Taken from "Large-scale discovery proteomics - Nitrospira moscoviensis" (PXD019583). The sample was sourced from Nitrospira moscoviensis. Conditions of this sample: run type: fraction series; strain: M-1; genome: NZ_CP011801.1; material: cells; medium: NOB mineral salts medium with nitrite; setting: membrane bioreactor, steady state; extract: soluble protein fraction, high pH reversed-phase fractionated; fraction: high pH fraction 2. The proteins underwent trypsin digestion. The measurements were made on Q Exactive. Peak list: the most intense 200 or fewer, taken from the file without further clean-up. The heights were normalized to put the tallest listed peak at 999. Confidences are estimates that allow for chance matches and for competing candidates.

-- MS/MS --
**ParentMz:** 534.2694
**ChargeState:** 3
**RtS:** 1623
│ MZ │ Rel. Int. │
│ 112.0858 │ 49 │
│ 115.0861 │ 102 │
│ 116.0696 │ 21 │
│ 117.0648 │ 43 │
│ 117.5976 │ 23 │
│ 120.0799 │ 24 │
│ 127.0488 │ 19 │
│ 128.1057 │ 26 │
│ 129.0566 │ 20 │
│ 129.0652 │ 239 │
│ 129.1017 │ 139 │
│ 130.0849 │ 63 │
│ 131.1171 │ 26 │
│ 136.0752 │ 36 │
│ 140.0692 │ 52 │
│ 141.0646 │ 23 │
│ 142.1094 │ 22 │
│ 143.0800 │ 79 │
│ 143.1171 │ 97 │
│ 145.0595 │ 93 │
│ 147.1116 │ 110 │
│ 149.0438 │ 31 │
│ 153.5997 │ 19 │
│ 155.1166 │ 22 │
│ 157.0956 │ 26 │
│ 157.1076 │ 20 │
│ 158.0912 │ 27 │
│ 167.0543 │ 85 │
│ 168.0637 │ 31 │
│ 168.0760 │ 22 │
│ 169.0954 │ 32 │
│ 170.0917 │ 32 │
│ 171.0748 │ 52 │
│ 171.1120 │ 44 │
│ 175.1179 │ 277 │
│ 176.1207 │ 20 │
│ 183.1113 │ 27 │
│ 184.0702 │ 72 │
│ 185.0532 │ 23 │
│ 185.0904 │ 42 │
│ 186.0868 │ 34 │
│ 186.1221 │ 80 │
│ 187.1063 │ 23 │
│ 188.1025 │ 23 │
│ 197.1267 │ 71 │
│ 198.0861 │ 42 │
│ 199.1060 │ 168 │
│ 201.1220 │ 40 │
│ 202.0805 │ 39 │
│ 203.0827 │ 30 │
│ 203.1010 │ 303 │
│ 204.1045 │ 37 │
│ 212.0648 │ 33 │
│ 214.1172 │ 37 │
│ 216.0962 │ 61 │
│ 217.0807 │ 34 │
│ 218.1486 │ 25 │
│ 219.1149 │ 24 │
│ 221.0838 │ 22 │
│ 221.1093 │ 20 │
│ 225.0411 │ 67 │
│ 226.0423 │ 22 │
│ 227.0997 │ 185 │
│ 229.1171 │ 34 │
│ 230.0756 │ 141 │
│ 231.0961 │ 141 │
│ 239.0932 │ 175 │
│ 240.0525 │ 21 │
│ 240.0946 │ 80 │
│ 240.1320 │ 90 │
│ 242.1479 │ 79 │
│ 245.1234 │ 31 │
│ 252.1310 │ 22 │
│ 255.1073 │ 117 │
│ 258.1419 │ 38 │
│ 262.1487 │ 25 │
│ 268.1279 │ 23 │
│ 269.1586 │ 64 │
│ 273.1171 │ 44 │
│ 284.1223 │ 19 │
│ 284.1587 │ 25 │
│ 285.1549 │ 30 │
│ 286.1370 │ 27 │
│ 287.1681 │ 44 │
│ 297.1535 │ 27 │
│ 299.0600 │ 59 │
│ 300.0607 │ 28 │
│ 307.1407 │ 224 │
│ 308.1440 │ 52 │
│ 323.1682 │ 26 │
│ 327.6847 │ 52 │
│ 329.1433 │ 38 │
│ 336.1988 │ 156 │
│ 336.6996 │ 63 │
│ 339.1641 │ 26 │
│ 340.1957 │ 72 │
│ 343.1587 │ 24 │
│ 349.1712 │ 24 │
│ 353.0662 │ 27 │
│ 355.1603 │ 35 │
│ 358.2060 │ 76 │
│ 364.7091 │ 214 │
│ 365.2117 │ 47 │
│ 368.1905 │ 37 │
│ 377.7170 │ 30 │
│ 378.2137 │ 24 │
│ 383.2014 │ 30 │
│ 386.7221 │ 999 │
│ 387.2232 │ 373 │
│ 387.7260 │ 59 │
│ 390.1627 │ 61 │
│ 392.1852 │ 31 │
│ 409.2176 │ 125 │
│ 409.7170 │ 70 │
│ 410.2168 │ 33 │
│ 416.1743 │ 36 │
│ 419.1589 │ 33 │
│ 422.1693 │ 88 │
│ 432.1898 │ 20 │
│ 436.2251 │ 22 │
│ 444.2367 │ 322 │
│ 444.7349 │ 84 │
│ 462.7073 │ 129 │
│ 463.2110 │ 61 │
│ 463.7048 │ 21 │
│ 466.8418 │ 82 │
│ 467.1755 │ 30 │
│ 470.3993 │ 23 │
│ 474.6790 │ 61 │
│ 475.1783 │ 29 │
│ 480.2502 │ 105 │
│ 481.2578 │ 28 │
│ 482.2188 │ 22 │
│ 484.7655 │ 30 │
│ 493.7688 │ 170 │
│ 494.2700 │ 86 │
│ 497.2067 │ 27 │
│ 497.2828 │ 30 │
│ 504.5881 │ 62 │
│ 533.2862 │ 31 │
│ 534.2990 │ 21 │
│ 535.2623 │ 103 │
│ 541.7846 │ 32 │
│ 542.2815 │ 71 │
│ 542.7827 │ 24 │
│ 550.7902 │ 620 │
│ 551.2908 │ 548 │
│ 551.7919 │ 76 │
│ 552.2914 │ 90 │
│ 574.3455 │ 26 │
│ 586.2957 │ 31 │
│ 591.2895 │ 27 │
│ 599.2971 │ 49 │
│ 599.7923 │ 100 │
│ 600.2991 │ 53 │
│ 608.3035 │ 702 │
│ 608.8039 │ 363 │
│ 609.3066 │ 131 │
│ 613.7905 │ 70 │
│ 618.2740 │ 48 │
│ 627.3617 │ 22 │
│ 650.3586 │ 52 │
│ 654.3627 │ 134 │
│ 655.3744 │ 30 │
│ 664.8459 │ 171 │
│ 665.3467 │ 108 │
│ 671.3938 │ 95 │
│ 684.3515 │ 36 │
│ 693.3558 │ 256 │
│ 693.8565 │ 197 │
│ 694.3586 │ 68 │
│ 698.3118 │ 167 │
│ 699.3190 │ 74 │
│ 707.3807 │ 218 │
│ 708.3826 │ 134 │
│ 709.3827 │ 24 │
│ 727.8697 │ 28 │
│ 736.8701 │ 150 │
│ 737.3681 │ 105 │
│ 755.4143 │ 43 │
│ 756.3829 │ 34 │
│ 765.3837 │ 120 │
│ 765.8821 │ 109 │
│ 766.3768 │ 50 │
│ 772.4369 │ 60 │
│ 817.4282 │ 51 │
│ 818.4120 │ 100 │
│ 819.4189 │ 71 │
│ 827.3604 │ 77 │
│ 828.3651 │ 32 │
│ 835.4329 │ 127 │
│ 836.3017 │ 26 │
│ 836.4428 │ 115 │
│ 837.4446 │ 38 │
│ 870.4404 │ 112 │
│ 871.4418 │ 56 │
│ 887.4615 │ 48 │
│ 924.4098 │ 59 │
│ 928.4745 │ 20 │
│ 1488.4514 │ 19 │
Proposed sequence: AGSGLDNVDTPAATRR
Match confidence: 99%
Other contenders: -
Modified residues: none
Molecular formula: C64H109N23O25
Error: -6.3 ppm
Bond coverage: 11 of 15
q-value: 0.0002
Protein's organism: Nitrospira moscoviensis
Order taken from the database: P11-R15
Fragment annotation: {"112.0858": "imm. R-NH3", "115.0861": "internal AA-CO", "117.0648": "internal GS-CO", "127.0488": "internal GS-H2O", "129.0652": "b2+", "143.0800": "internal AA", "143.1171": "internal GL-CO", "145.0595": "internal GS", "157.1076": "y1-H2O+", "158.0912": "y1-NH3+", "169.0954": "internal PA", "171.1120": "internal GL", "175.1179": "y1+", "176.1207": "y1+ iso1", "184.0702": "internal GSG-H2O", "186.1221": "internal NV-CO", "188.1025": "a3+", "198.0861": "b3-H2O+", "199.1060": "internal TP", "201.1220": "internal LD-CO", "202.0805": "internal GSG", "214.1172": "internal NV", "216.0962": "b3+", "217.0807": "internal DT", "229.1171": "internal LD", "230.0756": "internal DN", "240.1320": "internal PAA", "245.1234": "a4+", "255.1073": "b4-H2O+", "258.1419": "internal SGL", "273.1171": "b4+", "286.1370": "internal GLD", "327.6847": "y6-NH3++", "329.1433": "internal DNV", "336.1988": "y6++", "336.6996": "y6++ iso1", "343.1587": "internal LDN", "368.1905": "b5-H2O+", "377.7170": "y7-H2O++", "386.7221": "y7++", "387.2232": "y7++ iso1", "387.7260": "y7++ iso2", "444.2367": "y8++", "444.7349": "y8++ iso1", "484.7655": "y9-H2O++", "493.7688": "y9++", "494.2700": "y9++ iso1", "497.2828": "internal PAATR", "541.7846": "y10-H2O++", "542.2815": "y10-NH3++", "542.7827": "y10-NH3++ iso1", "550.7902": "y10++", "551.2908": "y10++ iso1", "551.7919": "y10++ iso2", "552.2914": "y10++ iso3", "599.2971": "y11-H2O++", "599.7923": "y11-NH3++", "600.2991": "y11-NH3++ iso1", "608.3035": "y11++", "608.8039": "y11++ iso1", "609.3066": "y11++ iso2", "654.3627": "y6-NH3+", "664.8459": "y12++", "665.3467": "y12++ iso1", "671.3938": "y6+", "684.3515": "y13-H2O++", "693.3558": "y13++", "693.8565": "y13++ iso1", "694.3586": "y13++ iso2", "727.8697": "y14-H2O++", "736.8701": "y14++", "737.3681": "y14++ iso1", "755.4143": "y7-NH3+", "756.3829": "y15-H2O++", "765.3837": "y15++", "765.8821": "y15++ iso1", "766.3768": "y15++ iso2", "772.4369": "y7+", "870.4404": "y8-NH3+", "871.4418": "y8-NH3+ iso1", "887.4615": "y8+"}